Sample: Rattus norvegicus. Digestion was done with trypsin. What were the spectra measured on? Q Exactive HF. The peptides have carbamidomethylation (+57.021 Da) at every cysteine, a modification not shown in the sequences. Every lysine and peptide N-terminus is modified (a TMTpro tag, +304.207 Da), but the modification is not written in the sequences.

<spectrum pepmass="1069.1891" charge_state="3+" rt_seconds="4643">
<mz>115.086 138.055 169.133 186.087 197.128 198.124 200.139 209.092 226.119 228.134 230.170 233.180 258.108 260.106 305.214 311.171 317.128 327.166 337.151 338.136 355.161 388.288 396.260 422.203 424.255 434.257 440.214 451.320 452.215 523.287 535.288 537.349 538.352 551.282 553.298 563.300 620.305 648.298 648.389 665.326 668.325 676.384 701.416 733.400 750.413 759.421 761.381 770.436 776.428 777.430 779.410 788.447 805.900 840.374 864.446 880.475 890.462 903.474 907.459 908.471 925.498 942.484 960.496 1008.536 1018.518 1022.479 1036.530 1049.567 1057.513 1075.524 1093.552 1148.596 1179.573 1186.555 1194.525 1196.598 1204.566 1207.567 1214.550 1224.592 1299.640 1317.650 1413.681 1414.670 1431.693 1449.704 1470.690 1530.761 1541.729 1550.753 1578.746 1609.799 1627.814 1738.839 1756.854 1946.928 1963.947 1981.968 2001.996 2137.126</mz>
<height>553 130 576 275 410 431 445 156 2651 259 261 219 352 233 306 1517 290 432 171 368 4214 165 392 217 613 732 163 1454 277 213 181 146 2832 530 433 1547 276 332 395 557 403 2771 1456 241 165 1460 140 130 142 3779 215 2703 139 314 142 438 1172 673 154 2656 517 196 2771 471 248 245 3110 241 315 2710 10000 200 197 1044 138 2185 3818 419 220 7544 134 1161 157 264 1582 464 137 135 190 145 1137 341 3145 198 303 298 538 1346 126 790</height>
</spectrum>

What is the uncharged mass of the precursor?
Result 3204.545 Da; calc: (m/z − 1.00728) × 3.

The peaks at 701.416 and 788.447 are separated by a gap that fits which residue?
With a residue mass of 87.032, serine (S) matches the gap of 87.031.

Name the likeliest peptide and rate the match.
  EEITMQGMPQEPVNIEDGDSYSK (confidence 99%)

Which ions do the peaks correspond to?
y1	451.320
y2	538.352
y3	701.416
y4	788.447
y5	903.474
y6	960.496
y7	1075.524
y8	1204.566
y9	1317.650
y10	1431.693
y11	1530.761
y12	1627.814
y13	1756.854
y15	1981.968
b1	434.257
b2	563.300
b3	676.384
b4	777.430
b5	908.471
b6	1036.530
b7	1093.552
b8	1224.592
b10	1449.704
b11	1578.746
b15	2001.996
y4-H2O	770.436
y6-H2O	942.484
y7-H2O	1057.513
y8-H2O	1186.555
y9-H2O	1299.640
y10-H2O	1413.681
y10-NH3	1414.670
y12-H2O	1609.799
y12-NH3(2+)	805.900
y13-H2O	1738.839
y15-H2O	1963.947
b4-H2O	759.421
b5-H2O	890.462
b6-H2O	1018.518
b8-NH3	1207.567
a3	648.389
a5	880.475
a6	1008.536
a8	1196.598
a11	1550.753
int PV-CO	169.133
int QG	186.087
int PV	197.128
int PQ-CO	198.124
int NI-CO	200.139
int PQ	226.119
int NI	228.134
int QE	258.108
int MQ	260.106
int PVN	311.171
int MQG	317.128
int PQE-H2O	337.151
int SYS	338.136
int PQE	355.161
int PVNI	424.255
int EPVN	440.214
int PQEP	452.215
int PQEPV	551.282
int PVNIE	553.298
int PQEPVN	665.326
int PVNIED	668.325
cleaved tag	305.214

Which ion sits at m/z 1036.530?
At m/z 1036.530: b6, corresponding to the first 6 residues (EEITMQ), charge 1+.

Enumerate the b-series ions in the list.
b1, b2, b3, b4, b5, b6, b7, b8, b10, b11 and b15.

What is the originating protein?
Ankyrin 2 (Ank2, F1M5N3), residues 3859 to 3881 (shared; other genes: 1).